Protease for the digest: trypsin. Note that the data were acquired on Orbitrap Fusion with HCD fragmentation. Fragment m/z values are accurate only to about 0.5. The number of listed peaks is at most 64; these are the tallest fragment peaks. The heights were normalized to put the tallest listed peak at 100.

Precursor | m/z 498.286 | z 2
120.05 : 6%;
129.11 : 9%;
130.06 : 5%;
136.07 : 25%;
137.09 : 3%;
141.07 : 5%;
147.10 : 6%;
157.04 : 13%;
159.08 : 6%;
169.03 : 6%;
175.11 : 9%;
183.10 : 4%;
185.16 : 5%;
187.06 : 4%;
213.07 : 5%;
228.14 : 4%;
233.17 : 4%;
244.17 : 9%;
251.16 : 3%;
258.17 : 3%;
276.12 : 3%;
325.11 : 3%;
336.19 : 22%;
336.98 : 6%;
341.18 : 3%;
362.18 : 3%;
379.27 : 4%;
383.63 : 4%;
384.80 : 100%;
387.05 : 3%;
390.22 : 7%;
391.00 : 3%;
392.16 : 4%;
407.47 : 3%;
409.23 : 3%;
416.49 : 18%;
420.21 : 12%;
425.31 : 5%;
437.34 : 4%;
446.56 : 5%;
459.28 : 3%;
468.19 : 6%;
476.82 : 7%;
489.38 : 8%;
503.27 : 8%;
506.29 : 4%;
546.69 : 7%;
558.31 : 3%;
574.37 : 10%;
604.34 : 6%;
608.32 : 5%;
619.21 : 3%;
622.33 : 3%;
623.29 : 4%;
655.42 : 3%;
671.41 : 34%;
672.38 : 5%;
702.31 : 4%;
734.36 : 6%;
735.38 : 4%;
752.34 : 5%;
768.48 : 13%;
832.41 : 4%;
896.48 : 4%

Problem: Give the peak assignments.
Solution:
ion	m/z
a2+	129.11
b2+	157.04
y1+	175.11
b4+	325.11
y7++	336.19
y8++	384.80
y4+	390.22
y9++	420.21
y5+	503.27
y6+	574.37
y7+	671.41
y7+ isotope	672.38
y8+	768.48
y10+	896.48

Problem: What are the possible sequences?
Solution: VGAPPALSGAR (99%)